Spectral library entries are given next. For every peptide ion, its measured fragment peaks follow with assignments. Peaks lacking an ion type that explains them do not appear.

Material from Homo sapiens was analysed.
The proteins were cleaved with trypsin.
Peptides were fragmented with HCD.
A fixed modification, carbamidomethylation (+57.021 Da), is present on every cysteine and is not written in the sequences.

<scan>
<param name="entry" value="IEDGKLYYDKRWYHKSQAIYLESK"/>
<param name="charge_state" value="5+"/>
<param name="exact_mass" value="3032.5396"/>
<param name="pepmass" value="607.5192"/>
<mz_values>129.103 130.087 136.077 147.114 186.125 215.140 216.101 216.135 234.146 243.135 249.161 277.156 287.137 301.153 320.172 345.179 358.163 363.189 406.201 414.237 476.274 525.270 543.280 583.828 622.318 634.353 639.339 646.355 652.354 752.425 793.409 823.463 831.105 831.435 896.462 933.504 934.488 951.524 1020.535 1038.553</mz_values>
<intensity_values>95 15 31 14 23 69 7 21 100 30 29 19 7 5 7 26 5 11 6 12 28 18 7 10 7 6 58 73 5 18 9 17 10 21 5 7 12 10 8 30</intensity_values>
<ann>"y1-18" "y1-17" "Y immonium" "y1" "int GK" "a2" "int SQ" "y2-18" "y2" "b2" "int LY-28" "int LY" "int SQA" "int DGK" "y5^2" "y3-18" "b3" "y3" "int YLE" "int DGKL" "y4" "b5-18" "b5" "y10^2" "y5-17" "int KRWY" "y5" "y15^3" "y11^2" "y6" "y18^3" "y7" "y19^3" "y19^3 iso1" "y14-17^2" "y8-18" "y8-17" "y8" "y9-18" "y9"</ann>
</scan>
Conf.: confident, 99%

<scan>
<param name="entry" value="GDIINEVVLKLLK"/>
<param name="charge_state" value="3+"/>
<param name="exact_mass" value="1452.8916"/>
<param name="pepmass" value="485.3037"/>
<mz_values>129.102 130.086 145.061 147.113 173.056 242.186 258.145 260.197 286.139 312.228 325.149 328.185 341.255 343.161 355.270 357.176 357.267 373.280 406.801 442.227 454.339 456.244 462.318 468.355 471.322 483.367 501.375 519.832 528.345 576.374 584.887 614.460 641.427 713.528 812.596 923.631 941.639 1038.659 1055.681</mz_values>
<intensity_values>39 22 15 32 25 25 9 22 34 6 7 5 8 53 16 32 7 35 7 15 21 12 15 11 5 7 29 12 37 5 27 53 4 100 69 6 34 5 26</intensity_values>
<ann>"y1-18" "y1-17" "a2" "y1" "b2" "y2-18" "a3" "y2" "b3" "int VVL" "int NEV-18" "int EVV" "int VLK" "int NEV" "y3-18" "int INE" "y6^2" "y3" "y7^2" "int NEVV" "int VLKL" "int DIIN" "y8-18^2" "int LKLL" "y8^2" "y4-18" "y4" "y9-17^2" "y9^2" "y10-17^2" "y10^2" "y5" "y11^2" "y6" "y7" "y8-18" "y8" "y9-17" "y9"</ann>
</scan>
Conf.: confident, 99%

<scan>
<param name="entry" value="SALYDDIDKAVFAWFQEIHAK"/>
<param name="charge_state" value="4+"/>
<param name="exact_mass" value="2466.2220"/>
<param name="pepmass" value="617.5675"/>
<mz_values>110.072 120.082 129.103 131.083 136.077 147.114 157.135 159.078 159.093 185.129 201.125 209.105 218.152 244.131 249.161 251.104 272.162 276.136 277.158 279.099 318.185 337.201 354.197 354.692 355.213 380.195 389.223 392.184 394.127 436.739 451.232 459.173 468.296 507.214 521.265 529.777 597.341 707.390 708.374 725.399 732.702 787.934 855.451 872.467 959.499 1017.022 1058.549 1092.523 1129.591 1191.599 1276.662 1375.732 1446.770</mz_values>
<intensity_values>7 63 10 100 42 4 9 50 88 3 3 9 12 5 31 4 11 6 7 5 3 3 4 5 32 4 4 3 11 11 4 3 21 8 8 8 27 10 20 43 3 3 3 56 3 8 23 7 13 5 13 4 4</intensity_values>
<ann>"H immonium" "F immonium" "y1-18" "a2" "Y immonium" "y1" "int AL-28" "b2" "W immonium" "int AL" "y2-17" "int HA" "y2" "int DK" "int LY-28" "int YD-28" "b3" "int FQ" "int LY" "int YD" "int AVF" "y3-18" "y6-18^2" "y6-17^2" "y3" "int EIH" "int AVFA" "int LYD" "int YDD" "y7^2" "int EIHA" "int DDID" "y4" "int LYDD" "y8-17^2" "y8^2" "y5" "y6-18" "y6-17" "y6" "y18^3" "y13^2" "y7-17" "y7" "y16^2" "y17^2" "y8" "b10" "y9" "b11" "y10" "y11" "y12"</ann>
</scan>
Conf.: confident, 99%